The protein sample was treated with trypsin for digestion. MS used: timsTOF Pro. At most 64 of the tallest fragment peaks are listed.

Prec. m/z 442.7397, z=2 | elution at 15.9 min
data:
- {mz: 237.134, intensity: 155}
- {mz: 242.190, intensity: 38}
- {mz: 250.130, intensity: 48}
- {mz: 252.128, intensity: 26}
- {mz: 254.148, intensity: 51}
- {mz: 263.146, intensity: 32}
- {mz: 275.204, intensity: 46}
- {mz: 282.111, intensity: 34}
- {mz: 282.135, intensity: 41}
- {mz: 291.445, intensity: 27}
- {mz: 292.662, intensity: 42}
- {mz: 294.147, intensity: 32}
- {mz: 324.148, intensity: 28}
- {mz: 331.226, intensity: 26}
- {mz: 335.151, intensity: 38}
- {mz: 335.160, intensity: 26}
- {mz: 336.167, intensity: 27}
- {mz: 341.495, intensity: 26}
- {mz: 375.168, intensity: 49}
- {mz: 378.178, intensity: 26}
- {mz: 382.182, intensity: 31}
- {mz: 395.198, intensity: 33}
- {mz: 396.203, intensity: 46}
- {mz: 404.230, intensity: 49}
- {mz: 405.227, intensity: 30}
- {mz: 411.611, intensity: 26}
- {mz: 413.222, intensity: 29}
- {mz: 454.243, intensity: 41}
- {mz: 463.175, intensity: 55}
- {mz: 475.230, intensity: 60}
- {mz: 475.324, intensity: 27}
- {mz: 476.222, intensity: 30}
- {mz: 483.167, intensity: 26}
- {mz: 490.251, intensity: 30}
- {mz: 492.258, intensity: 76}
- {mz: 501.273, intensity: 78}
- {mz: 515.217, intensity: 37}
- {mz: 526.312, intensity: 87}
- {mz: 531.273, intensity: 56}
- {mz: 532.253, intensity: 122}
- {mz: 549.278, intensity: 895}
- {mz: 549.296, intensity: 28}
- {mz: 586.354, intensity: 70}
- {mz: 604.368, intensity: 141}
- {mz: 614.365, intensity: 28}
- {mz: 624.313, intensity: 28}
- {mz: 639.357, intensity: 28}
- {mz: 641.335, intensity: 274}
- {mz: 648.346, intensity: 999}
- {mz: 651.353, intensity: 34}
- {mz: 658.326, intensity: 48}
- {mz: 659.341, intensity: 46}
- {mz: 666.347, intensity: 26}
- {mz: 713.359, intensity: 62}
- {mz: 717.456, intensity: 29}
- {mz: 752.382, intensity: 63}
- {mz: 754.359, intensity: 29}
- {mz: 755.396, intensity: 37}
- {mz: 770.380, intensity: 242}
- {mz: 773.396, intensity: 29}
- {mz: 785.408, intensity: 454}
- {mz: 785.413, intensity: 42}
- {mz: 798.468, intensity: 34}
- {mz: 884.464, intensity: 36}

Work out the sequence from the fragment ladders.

The precursor, m/z 442.7397 with charge state 2+, has neutral mass 883.465 Da.

y ladder, read from the C-terminal end, beginning with water plus a proton (19.018):
y 395.198: +376.180 = an unread stretch
y 492.258: +97.060 = P
y 549.278: +57.020 = G
y 648.346: +99.068 = V
y 785.408: +137.062 = H
The gap from the last y ion to the whole peptide (MH+) is 99.06, which corresponds to V

The steps fix VHVGP[376.180 Da], where a mass stands for residues that they leave open.

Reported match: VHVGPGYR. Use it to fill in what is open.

- GYR: calculated 376.186, observed 376.180
The peptide's calculated mass is 883.466 Da.

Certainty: 0.99
Fragment assignments: 395.20 = y3 +GYR; 492.26 = y4 +P; 549.28 = y5 +G; 648.35 = y6 +V; 785.41 = y7 +H; 237.13 = b2 +VH; 378.18 = y3-NH3; 475.23 = y4-NH3; 532.25 = y5-NH3; 254.15 = internal VGP; 375.17 = internal GPGY